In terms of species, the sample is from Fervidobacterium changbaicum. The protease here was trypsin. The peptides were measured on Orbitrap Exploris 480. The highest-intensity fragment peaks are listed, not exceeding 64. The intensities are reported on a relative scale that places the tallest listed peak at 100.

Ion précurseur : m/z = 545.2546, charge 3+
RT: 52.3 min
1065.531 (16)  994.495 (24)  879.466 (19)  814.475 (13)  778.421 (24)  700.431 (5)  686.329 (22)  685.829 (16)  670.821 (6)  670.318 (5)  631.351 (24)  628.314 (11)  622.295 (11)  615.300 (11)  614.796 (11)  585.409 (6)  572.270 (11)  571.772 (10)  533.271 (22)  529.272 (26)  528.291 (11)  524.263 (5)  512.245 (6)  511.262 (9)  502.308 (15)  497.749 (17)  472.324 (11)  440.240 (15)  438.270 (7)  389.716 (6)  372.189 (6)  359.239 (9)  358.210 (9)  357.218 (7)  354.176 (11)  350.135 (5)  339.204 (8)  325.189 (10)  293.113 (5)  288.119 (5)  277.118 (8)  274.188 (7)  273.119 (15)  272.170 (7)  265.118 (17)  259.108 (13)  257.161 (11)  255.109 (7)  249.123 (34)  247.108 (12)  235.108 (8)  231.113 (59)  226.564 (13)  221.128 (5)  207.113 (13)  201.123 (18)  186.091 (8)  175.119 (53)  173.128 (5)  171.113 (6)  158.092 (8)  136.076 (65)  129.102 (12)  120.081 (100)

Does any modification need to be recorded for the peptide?
No.

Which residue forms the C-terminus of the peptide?
K, that is, lysine.

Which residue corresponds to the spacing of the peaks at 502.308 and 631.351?
The separation is 129.043, consistent with glutamate (E) at residue mass 129.043.

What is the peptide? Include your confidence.
EFEYADTFEQARK (very high)

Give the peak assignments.
  502.308 y4
  631.351 y5 +E
  778.421 y6 +F
  389.716 y6²⁺
  879.466 y7 +T
  440.240 y7²⁺
  994.495 y8 +D
  497.749 y8²⁺
  1065.531 y9 +A
  533.271 y9²⁺
  614.796 y10²⁺ +Y
  277.118 b2 +EF
  129.102 y1-H2O
  524.263 y9-H2O²⁺
  670.318 y11-H2O²⁺
  259.108 b2-H2O
  249.123 a2
  207.113 internal YA-CO
  235.108 internal YA
  265.118 internal EY-CO
  288.119 internal ADT
  293.113 internal EY
  350.135 internal YAD
  120.081 immonium F
  136.076 immonium Y
  615.300 y10²⁺ isotope
  670.821 y11-H2O²⁺ isotope

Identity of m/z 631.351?
The peak at m/z 631.351 is the ion y5, which here means the last 5 residues (EQARK), charge 1+.

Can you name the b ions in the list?
b2.

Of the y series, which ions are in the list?
y4, y5, y6, y7, y8, y9 and y10.

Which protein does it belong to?
ABC transporter substrate-binding protein (CBS1_04840, A0ABX5QRL8), residues 536 to 548.